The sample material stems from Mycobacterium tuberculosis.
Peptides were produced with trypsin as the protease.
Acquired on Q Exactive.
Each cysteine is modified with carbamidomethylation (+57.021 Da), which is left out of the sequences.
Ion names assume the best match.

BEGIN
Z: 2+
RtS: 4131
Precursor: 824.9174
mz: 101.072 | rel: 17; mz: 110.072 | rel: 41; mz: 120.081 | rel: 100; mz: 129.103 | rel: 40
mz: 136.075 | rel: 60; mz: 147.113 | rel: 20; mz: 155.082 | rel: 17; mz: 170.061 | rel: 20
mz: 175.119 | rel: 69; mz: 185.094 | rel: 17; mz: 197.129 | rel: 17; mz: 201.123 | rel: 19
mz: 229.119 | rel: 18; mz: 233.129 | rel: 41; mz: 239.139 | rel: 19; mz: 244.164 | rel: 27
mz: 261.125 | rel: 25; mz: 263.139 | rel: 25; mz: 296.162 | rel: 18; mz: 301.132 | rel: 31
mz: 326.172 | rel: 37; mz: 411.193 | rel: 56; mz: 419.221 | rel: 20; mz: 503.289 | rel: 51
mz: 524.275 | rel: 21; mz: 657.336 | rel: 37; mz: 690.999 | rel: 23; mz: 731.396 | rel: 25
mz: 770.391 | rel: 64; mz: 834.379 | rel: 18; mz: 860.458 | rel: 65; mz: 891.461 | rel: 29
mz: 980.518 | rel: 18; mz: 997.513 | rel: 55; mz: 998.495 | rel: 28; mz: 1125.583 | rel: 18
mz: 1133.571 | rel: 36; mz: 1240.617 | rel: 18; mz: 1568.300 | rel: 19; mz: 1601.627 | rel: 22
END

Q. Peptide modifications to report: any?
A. Yes. Modification list: cyclisation to pyroglutamate on the N-terminus.

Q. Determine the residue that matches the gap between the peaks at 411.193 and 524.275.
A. Spacing 113.082 -> leucine or isoleucine (L/I), residue mass 113.084.

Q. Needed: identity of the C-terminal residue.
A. R = arginine.

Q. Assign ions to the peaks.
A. y1 +R at 175.119 | y4 +SLQ at 503.289 | y6 +LD at 731.396 | y7 +E at 860.458 | y8 +H at 997.513 | y9 +Q at 1125.583 | b3 +[Gln->pyro-Glu]-QLA at 296.162 | b4 +D at 411.193 | b5 +L at 524.275 | a2 at 197.129 | imm. Q at 101.072 | imm. H at 110.072

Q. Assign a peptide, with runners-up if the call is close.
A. [Gln->pyro-Glu]-QLADLQHELDSLQR [confident]

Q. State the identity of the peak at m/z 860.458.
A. Ion y7 is the peak at m/z 860.458: the last 7 residues (ELDSLQR), charge 1+.